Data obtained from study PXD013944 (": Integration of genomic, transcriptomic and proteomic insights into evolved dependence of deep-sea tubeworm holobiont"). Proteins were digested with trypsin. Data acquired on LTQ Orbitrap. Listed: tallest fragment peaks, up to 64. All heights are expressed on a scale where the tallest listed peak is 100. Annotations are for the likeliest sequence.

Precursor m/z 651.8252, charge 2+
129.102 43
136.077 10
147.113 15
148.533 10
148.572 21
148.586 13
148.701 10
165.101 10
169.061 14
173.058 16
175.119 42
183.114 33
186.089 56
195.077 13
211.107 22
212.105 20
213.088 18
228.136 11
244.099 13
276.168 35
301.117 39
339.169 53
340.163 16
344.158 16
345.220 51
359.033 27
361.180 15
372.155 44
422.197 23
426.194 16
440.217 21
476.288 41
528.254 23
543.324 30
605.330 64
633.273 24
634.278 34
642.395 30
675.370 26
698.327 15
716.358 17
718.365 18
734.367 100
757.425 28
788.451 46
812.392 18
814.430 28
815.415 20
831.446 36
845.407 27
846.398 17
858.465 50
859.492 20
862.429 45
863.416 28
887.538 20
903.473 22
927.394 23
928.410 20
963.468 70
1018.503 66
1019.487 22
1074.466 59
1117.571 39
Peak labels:
169.061 b2-NH3
175.119 y1
186.089 b2
543.324 y5
642.395 y6
757.425 y7
858.465 y8
1018.503 y9
1117.571 y10
Peptide call: GQVC[+57.0215]TDVGTPIR [fairly high, 90%]
PTMs: carbamidomethylation on C4
Precursor error: -3.0 ppm
Explained intensity: 19%
Bond coverage: 7 of 11
Precursor neutral mass: 1301.636 Da
Order not shown by the fragments: G1-Q2, G8-I11